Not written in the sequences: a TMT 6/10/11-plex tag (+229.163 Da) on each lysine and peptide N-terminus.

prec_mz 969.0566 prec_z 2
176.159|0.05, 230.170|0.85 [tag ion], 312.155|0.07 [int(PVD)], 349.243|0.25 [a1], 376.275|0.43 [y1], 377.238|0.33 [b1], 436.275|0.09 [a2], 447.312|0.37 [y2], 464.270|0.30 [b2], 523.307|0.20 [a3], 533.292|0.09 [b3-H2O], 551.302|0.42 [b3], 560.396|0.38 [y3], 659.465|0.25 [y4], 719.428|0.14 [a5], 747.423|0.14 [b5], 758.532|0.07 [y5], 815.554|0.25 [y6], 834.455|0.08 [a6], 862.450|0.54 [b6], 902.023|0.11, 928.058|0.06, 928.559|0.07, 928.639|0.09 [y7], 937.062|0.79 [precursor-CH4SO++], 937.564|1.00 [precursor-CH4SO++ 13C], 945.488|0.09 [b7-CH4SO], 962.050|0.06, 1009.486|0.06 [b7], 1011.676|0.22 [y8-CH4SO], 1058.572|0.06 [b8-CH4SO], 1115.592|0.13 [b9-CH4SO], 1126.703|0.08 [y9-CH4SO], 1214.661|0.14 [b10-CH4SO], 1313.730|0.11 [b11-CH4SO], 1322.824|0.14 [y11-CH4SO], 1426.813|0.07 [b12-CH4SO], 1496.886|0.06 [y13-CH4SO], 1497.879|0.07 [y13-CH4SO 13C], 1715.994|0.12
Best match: FSSPVDM[+15.9949]LGVVLAK
Confidence in the match: near certain, 99%
Also possible: n/a
Modifications: oxidation on M7
Theoretical neutral mass: 1936.1109 Da
Mass error: -6.3 ppm
Share of listed intensity explained: 95%
Cleavages seen: 12 of 13
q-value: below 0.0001
Protein: Nebulin (NEB, F6U1P4)
Species: Equus caballus
Measured neutral mass: 1936.099 Da
Order taken from the database: P4-V5

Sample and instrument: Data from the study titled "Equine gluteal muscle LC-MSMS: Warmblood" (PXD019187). The analysed material came from Equus caballus. Conditions of this sample: strain: Warmblood; material: gluteus medius muscle; mixed groups: myofibrillar myopathy and control horses in one TMT10 set; extract: RIPA buffer protein extract, tryptic peptides. The proteins had been digested by trypsin. MS used: Q Exactive HF.